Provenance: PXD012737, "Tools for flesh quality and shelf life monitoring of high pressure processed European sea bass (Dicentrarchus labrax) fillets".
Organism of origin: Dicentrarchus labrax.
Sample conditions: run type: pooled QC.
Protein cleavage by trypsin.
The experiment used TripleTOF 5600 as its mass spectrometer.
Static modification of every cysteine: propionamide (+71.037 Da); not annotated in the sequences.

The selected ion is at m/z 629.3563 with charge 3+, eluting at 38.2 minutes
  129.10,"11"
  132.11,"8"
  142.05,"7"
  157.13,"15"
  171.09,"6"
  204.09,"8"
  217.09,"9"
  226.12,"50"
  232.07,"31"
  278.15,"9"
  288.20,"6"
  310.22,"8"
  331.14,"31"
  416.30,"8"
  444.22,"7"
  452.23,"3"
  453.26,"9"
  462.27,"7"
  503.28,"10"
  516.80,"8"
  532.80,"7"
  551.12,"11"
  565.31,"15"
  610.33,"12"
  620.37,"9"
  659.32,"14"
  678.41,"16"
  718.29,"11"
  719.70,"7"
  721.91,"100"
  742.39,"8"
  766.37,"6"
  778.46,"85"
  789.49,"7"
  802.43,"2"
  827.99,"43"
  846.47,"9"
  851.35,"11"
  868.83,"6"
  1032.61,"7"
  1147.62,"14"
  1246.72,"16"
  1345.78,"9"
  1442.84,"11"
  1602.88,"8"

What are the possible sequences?
* GCVIPVVDDKLTLLAMK (0.99)

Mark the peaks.
129.10 -> y1-H2O, 232.07 -> b2, 278.15 -> y2, 331.14 -> b3, 462.27 -> y4, 565.31 -> y10-H2O²⁺, 721.91 -> y13²⁺, 778.46 -> y14²⁺, 789.49 -> y7, 827.99 -> y15²⁺, 1032.61 -> y9, 1147.62 -> y10, 1246.72 -> y11, 1345.78 -> y12, 1442.84 -> y13

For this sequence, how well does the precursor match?
Against the calculated m/z of 629.3545, the error is +2.9 ppm.

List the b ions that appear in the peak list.
b2 and b3.

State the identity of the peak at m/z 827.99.
It is y15²⁺ at m/z 827.99: the last 15 residues (VIPVVDDKLTLLAMK), charge 2+.